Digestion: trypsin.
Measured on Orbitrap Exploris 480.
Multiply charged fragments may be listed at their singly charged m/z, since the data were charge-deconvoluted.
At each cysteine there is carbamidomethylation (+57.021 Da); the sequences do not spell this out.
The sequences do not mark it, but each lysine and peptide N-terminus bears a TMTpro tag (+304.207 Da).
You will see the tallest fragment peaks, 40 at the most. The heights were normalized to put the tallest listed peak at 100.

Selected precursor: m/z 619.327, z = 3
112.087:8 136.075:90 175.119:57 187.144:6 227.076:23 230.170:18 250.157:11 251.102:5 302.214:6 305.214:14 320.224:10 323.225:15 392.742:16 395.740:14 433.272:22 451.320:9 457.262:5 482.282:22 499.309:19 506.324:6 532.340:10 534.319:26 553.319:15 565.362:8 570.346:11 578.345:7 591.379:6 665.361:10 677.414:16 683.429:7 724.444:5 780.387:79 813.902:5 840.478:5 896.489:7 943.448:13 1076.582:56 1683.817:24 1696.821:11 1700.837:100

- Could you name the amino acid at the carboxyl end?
  That is arginine (R).

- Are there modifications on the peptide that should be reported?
  No modifications to list.

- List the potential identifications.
  GATMDYETLAPARR - very high, 99%

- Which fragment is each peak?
  175.119 y1, 499.309 y4, 250.157 y4^2+, 570.346 y5, 683.429 y6, 392.742 y7^2+, 457.262 y8^2+, 1076.582 y9, 433.272 b2, 534.319 b3, 665.361 b4, 780.387 b5, 943.448 b6, 482.282 y4-NH3, 553.319 y5-NH3, 896.489 y8-NH3, 506.324 a3, 112.087 imm R-NH3, 136.075 imm Y, 305.214 tag ion